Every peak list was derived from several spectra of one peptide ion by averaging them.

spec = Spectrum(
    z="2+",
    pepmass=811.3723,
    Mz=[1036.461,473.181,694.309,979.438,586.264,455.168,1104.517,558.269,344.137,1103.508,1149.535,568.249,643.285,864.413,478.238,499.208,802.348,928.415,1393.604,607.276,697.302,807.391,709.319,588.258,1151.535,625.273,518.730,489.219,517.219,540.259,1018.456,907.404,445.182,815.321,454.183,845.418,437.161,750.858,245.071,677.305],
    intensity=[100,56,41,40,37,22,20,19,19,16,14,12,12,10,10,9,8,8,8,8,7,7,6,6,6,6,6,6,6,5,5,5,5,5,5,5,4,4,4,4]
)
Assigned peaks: 245.071: int(DE); 344.137: b3; 445.182: a4; 455.168: b4-H2O; 473.181: b4; 478.238: y4; 518.730: y10^2; 558.269: a5; 568.249: b5-H2O; 586.264: b5; 607.276: y5; 625.273: b6-H2O; 643.285: b6; 694.309: y6; 697.302: y13^2; 802.348: precursor-H2O^2; 807.391: y7; 864.413: y8; 928.415: b9; 979.438: y9; 1018.456: y10-H2O; 1036.461: y10; 1149.535: y11; 1393.604: y13
Candidate: EVDEIGN(deam)GISETAMR
Certainty: confident
Modified residues: deamidation on N7
Molecular formula: C65H108N18O28S
Order not fixed by the main ion series: E1-V2, T12-R15

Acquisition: This one is from Zea mays. MS/MS fragmentation: CID.